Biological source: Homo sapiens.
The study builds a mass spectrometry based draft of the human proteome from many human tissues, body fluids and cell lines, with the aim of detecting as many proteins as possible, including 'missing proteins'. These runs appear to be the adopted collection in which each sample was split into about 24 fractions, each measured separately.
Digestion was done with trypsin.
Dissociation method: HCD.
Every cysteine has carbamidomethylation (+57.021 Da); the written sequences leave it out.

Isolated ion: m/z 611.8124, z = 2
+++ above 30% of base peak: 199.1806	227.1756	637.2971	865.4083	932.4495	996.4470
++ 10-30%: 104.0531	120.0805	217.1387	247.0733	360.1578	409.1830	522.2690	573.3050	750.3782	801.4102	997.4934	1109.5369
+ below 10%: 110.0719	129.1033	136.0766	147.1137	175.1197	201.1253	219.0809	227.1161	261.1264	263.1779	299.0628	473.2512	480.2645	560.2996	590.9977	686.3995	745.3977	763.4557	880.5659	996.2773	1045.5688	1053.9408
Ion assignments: 175.12 (y1 +R); 409.18 (y3 +SM[+15.9949]); 522.27 (y4 +I); 637.30 (y5 +D); 750.38 (y6 +L); 865.41 (y7 +D); 996.45 (y8 +M); 1109.54 (y9 +L); 227.18 (b2 +LL); 473.25 (b4 +MD); 801.41 (y7-CH4SO); 932.45 (y8-CH4SO); 199.18 (a2); 201.13 (int. IS); 219.08 (int. MD-CO); 247.07 (int. MD); 360.16 (int. LMD); 104.05 (imm M)
Call: LLMDLDISM[+15.9949]R
Probability: 0.99
Other candidates: -
Modified residues: oxidation on M9; Elemental formula: C51H91N13O17S2; Calculated mass: 1221.6097 Da; Precursor error: +0.4 ppm; Intensity explained: 78%; Backbone bonds with an ion: 8 of 9; Taxon: Homo sapiens; Measured neutral mass: 1221.610 Da